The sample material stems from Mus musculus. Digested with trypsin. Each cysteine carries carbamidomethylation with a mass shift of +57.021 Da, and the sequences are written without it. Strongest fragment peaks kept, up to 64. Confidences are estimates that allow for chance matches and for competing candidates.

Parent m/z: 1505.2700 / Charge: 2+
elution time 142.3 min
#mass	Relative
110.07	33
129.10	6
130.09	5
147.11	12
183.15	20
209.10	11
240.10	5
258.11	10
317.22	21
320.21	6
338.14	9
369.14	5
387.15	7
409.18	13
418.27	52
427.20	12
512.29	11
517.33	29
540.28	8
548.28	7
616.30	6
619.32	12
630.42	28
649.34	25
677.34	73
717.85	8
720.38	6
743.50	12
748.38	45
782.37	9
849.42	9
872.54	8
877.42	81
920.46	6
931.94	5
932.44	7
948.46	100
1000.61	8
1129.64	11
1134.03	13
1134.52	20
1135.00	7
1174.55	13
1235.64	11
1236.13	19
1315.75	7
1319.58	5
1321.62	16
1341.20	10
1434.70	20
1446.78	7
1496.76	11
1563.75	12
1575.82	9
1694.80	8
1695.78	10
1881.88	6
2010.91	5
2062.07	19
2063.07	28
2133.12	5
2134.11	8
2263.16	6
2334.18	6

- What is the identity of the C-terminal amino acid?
  K, lysine.

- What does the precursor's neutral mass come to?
  From (m/z − 1.00728) × 2 we get 3008.525 Da.

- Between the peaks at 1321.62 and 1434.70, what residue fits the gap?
  Subtraction gives 113.08, which matches the residue mass of leucine or isoleucine (L/I) (113.08).

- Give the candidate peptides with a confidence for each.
  [Gln->pyro-Glu]-QFAPIHAEAPEFIEMSVEQEILVTGIK
Confidence: 98%

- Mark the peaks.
  y1 at 147.11, y3 at 317.22, y4 at 418.27, y5 at 517.33, y6 at 630.42, y7 at 743.50, y8 at 872.54, y9 at 1000.61, y10 at 1129.64, y12 at 1315.75, y13 at 1446.78, y14 at 1575.82, y18 at 2062.07, y19 at 2133.12, y22 2+ at 1235.64, b4 at 427.20, b5 at 540.28, b6 at 677.34, b7 at 748.38, b8 at 877.42, b9 at 948.46, b11 at 1174.55, b12 at 1321.62, b13 at 1434.70, b13 2+ at 717.85, b14 at 1563.75, b14 2+ at 782.37, b15 at 1694.80, b20 2+ at 1134.03, y1-H2O at 129.10, y1-NH3 at 130.09, b4-H2O at 409.18, b17-H2O 2+ at 931.94, b17-NH3 2+ at 932.44, a5 at 512.29, a6 at 649.34, a7 at 720.38, a8 at 849.42, a9 at 920.46, parent-NH3 2+ at 1496.76, internal-HA at 209.10, internal-EQ-H2O at 240.10, internal-EQ at 258.11, internal-HAE at 338.14, internal-EQE-H2O at 369.14, internal-EQE at 387.15, internal-PIHAE at 548.28, internal-PEFIE at 616.30, internal-PIHAEA at 619.32, immonium H at 110.07, b20 2+ isotope at 1134.52, y22 2+ isotope at 1236.13, y18 isotope at 2063.07, y19 isotope at 2134.11

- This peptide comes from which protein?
  ATP synthase F(1) complex catalytic subunit beta, mitochondrial (Atp5f1b, P56480), residues 162 to 188.

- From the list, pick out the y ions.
  y1, y3, y4, y5, y6, y7, y8, y9, y10, y12, y13, y14, y18, y19 and y22.